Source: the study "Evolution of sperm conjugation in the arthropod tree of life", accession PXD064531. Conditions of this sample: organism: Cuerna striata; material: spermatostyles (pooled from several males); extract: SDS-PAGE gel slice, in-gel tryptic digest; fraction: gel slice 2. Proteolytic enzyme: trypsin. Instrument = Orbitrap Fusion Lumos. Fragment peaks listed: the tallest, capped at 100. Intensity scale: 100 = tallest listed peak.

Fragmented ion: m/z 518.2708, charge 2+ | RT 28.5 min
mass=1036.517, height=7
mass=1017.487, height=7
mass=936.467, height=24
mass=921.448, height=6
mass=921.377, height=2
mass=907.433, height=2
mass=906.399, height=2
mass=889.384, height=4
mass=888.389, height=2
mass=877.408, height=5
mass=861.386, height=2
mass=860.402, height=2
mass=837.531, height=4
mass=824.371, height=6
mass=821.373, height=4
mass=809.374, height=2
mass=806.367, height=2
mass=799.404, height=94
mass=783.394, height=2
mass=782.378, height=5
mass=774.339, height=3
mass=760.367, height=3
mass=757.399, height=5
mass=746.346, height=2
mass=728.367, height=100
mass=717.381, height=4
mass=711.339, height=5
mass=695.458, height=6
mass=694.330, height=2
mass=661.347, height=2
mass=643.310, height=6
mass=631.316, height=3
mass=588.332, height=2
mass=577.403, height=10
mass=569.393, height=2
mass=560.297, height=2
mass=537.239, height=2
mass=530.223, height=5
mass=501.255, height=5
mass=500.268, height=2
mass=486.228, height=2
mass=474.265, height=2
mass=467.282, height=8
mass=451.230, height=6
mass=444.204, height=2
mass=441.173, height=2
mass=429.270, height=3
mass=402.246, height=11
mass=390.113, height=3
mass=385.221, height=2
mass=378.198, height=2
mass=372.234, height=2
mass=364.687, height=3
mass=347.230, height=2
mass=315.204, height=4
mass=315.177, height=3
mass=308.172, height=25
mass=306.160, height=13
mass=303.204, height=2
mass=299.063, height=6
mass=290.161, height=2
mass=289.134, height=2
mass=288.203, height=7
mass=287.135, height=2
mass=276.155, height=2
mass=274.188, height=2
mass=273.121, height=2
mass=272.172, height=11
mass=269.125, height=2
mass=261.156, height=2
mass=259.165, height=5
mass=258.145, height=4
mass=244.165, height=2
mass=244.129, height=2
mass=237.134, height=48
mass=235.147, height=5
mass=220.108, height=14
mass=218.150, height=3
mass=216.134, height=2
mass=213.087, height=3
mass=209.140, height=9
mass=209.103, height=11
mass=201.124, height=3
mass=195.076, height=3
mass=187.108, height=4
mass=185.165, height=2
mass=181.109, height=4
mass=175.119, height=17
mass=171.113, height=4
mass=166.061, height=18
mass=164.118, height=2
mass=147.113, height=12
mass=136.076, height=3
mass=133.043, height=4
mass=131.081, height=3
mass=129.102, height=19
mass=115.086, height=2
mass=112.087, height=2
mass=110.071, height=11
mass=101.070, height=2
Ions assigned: 110.071: immonium H; 112.087: immonium R-NH3; 175.119: y1; 181.109: internal HA-CO; 209.103: internal HA; 209.140: a2; 237.134: b2; 288.203: y2; 290.161: b3-H2O; 308.172: b3; 364.687: y6++; 385.221: y3-NH3; 402.246: y3; 441.173: internal PNDN; 501.255: b5-H2O; 631.316: y5; 711.339: y6-NH3; 728.367: y6; 782.378: y7-NH3; 799.404: y7; 936.467: y8
Hits: {"VHAPNDNIR": 0.99}
Monoisotopic mass: 1034.5257 Da; Error: +1.3 ppm; Matched intensity: 54%; Bonds covered: 7 of 8; Protein match: EFHB C-terminal EF-hand domain-containing protein (g.33880, A0A1B6GJ81); Order not fixed by the main ion series: N5-D6